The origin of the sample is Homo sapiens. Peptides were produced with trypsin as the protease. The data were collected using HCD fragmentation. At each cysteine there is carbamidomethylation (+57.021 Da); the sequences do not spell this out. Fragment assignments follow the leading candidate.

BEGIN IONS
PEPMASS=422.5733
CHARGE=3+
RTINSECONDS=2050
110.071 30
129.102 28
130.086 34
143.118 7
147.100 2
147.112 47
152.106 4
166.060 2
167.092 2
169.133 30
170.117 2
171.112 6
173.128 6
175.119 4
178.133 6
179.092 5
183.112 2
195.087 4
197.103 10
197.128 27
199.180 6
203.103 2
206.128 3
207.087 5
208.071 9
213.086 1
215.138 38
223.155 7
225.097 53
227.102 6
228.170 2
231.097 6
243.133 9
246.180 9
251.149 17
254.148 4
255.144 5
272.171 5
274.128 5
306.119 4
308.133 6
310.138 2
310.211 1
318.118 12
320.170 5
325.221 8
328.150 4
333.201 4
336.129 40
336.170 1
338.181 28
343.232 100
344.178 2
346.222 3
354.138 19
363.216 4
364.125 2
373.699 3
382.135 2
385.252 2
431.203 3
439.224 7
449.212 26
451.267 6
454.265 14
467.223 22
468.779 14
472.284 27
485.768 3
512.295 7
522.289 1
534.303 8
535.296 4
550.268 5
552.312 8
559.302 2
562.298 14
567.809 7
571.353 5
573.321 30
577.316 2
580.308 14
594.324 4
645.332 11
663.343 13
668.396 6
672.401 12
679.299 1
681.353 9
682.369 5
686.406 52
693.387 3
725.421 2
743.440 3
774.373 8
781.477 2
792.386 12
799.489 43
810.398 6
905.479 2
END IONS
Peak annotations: y3 343.232, internal SH 225.097, y6 686.406, y1 147.112, y7 799.489, internal Q(+0.98)SH-H2O 336.129, a2 215.138, y1-NH3 130.086, y5 573.321, internal PV-CO 169.133, immonium H 110.071, internal SHL 338.181, y1-H2O 129.102, internal PV 197.128, b4-H2O 449.212, b4 467.223, internal Q(+0.98)SH 354.138, internal HL 251.149, y4-H2O 454.265, b5 580.308, b5-H2O 562.298, y8++ 468.779, internal SH-CO 197.103, y2 246.180, b2 243.133, a5 552.312, y3-H2O 325.221, y10-H2O++ 567.809, internal HL-CO 223.155, y9++ 512.295, internal EP 227.102, internal SHLL 451.267, y6-H2O 668.396, internal TE 231.097, internal SH-H2O 207.087, internal SHL-H2O 320.170, internal TEP 328.150, b6 693.387, y2-H2O 228.170, internal TE-CO 203.103, y7-H2O 781.477, internal TEP-H2O 310.138, internal LTE 344.178, internal TE-H2O 213.086
Top candidate: LQ(+0.98)SHLLTEPVK
Probability correct: 99%
Not ruled out: nothing close
Modified residues: deamidation on Q2; Error: -3.7 ppm; From protein: Tripartite motif-containing protein 16 (TRIM16, O95361); Position in protein: 114-124; Residues whose order the peaks leave open: L1-Q2, T7-E8